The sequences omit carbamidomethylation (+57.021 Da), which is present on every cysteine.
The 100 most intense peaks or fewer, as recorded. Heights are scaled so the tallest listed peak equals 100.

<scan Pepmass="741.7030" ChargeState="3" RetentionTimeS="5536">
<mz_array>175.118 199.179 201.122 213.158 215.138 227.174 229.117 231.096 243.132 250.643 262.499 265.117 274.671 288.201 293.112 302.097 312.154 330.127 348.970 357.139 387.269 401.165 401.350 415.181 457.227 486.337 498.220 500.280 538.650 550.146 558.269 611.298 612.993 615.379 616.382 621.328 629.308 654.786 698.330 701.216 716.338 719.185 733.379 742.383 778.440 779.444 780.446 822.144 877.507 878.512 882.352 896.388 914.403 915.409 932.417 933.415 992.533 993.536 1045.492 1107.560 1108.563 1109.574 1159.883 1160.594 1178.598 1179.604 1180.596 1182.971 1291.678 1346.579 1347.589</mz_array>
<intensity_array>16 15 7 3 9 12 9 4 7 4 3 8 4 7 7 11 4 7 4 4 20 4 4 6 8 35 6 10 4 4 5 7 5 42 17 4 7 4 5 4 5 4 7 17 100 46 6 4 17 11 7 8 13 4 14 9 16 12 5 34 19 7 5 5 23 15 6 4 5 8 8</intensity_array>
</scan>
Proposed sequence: LDLDTASSQ[Deamidated]LADDVYEVVLR, strong
Mods: deamidation on Q9
Molecular formula: C96H155N23O37
Intensity explained: 79%
Fragment annotation:
* 175.118 = y1
* 201.122 = a2
* 213.158 = VL internal
* 215.138 = Q[Deamidated]L-CO internal
* 229.117 = b2
* 243.132 = Q[Deamidated]L internal
* 265.117 = YE-CO internal
* 288.201 = y2
* 293.112 = YE internal
* 302.097 = ADD internal
* 330.127 = DDV internal
* 387.269 = y3
* 401.165 = ADDV internal
* 415.181 = LADD internal
* 457.227 = b4
* 486.337 = y4
* 558.269 = b5
* 611.298 = b6-H2O
* 615.379 = y5
* 616.382 = y5 M+1
* 629.308 = b6
* 698.330 = b7-H2O
* 716.338 = b7
* 778.440 = y6
* 779.444 = y6 M+1
* 780.446 = y6 M+2
* 877.507 = y7
* 878.512 = y7 M+1
* 914.403 = b9-H2O
* 915.409 = b9-H2O M+1
* 932.417 = b9
* 933.415 = b9 M+1
* 992.533 = y8
* 993.536 = y8 M+1
* 1045.492 = b10
* 1107.560 = y9
* 1108.563 = y9 M+1
* 1109.574 = y9 M+2
* 1160.594 = y10-H2O
* 1178.598 = y10
* 1179.604 = y10 M+1
* 1291.678 = y11
* 1346.579 = b13
* 1347.589 = b13 M+1

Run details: Protein cleavage by trypsin. For these measurements the instrument was Orbitrap Fusion Lumos and fragmentation was done by HCD.